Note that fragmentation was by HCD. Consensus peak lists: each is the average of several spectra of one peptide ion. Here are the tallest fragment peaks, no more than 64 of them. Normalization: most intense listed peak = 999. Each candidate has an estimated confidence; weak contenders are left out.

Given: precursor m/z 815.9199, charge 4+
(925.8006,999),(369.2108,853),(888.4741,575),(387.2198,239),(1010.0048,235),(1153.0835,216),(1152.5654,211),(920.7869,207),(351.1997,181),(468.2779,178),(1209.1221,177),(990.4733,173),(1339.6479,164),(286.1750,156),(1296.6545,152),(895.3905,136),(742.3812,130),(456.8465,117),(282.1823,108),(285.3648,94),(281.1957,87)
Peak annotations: y(8) 888.4741 | y(20)++ 1152.5654 | y(21)++ 1209.1221 | y(24)++ 1339.6479 | y(25)+++ 925.8006 | b(3) 286.1750 | b(4) 387.2198 | b(4)-H2O 369.2108 | b(5)-H2O 468.2779 | y(20)++ iso1 1153.0835
Proposed peptide: SVVTVPSSSLGTQTYIC[Carbamidomethyl]NVNHKPSNTKVDK - 0.60; or something else - 0.40